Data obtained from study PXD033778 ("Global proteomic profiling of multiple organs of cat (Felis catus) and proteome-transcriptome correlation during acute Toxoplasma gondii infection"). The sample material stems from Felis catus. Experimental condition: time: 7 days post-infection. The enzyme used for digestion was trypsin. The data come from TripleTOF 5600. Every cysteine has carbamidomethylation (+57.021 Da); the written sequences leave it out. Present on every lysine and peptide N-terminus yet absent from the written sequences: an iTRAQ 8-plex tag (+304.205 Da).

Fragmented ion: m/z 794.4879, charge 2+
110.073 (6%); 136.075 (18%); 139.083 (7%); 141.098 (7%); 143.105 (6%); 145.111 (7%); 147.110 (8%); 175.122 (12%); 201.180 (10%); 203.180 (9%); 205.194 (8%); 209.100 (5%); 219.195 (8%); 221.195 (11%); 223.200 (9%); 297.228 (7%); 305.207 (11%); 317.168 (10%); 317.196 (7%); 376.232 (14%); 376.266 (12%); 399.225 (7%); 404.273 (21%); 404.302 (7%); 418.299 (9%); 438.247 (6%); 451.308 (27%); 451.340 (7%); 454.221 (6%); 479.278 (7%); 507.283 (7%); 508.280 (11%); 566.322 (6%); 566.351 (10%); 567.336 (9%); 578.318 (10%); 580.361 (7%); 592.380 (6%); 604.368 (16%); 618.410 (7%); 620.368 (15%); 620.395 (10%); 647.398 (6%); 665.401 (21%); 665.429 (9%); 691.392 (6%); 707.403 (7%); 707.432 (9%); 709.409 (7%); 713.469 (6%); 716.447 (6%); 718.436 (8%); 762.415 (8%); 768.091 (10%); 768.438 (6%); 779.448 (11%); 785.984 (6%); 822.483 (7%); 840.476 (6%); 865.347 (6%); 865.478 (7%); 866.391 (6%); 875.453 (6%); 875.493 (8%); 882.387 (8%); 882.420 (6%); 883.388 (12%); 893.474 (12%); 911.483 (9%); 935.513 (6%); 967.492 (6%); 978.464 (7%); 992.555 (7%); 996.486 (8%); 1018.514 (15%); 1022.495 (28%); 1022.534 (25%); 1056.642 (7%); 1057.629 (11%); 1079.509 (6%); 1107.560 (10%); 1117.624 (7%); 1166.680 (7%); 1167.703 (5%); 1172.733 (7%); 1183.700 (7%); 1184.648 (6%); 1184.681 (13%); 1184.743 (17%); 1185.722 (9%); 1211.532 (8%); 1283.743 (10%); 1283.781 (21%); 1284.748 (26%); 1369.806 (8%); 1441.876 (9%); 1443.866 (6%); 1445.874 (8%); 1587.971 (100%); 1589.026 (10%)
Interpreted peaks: 175.12 (y1+) | 713.47 (y6+) | 1056.64 (y9+) | 1184.68 (y10+) | 404.27 (b1+) | 762.42 (b4+) | 1172.73 (b8+) | 1166.68 (y10-H2O+) | 785.98 (precursor-NH3++) | 1587.97 (precursor+)
Sequence: VQTEIALLLQR
Confidence: 90%
Chemical formula: C64[13C]7H126N19[15N]O20; Theoretical neutral mass: 1586.9662 Da; Explained intensity: 18%; Backbone bonds with an ion: 6 of 10; Source protein: Mitogen-activated protein kinase kinase kinase 7 (MAP3K7, A0ABI7XKH2); Residues: 536-546; Species: Felis catus; Residues whose order the peaks leave open: T3-E4, A6-L8, L9-Q10